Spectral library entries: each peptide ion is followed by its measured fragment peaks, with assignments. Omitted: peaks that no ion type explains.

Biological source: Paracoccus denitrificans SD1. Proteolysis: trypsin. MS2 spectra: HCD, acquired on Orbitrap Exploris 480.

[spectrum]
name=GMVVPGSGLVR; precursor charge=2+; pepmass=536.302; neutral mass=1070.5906
mass/charge & Abundance & Ion \\
685.3985 & 100 & y7 \\
288.1375 & 55 & b3 \\
189.0692 & 40 & b2 \\
86.0971 & 37 & L/I immonium \\
343.2032 & 25 & y7^2+ \\
784.4672 & 10 & y8 \\
161.0745 & 9 & a2 \\
588.3471 & 7 & y6 \\
171.1490 & 6 & internal-VV-CO \\
175.1190 & 6 & y1 \\
883.5352 & 5 & y9 \\
387.2055 & 4 & b4 \\
359.2097 & 3 & a4 \\
668.3743 & 3 & y7-NH3 \\
531.3214 & 2 & y5 \\
392.7379 & 2 & y8^2+ \\
334.1978 & 2 & y7-H2O^2+ \\
199.1433 & 2 & internal-VV \\
104.0535 & 2 & M immonium \\
260.1421 & 1 & a3 \\
412.2182 & 1 & internal-PGSGL \\
How sure: very high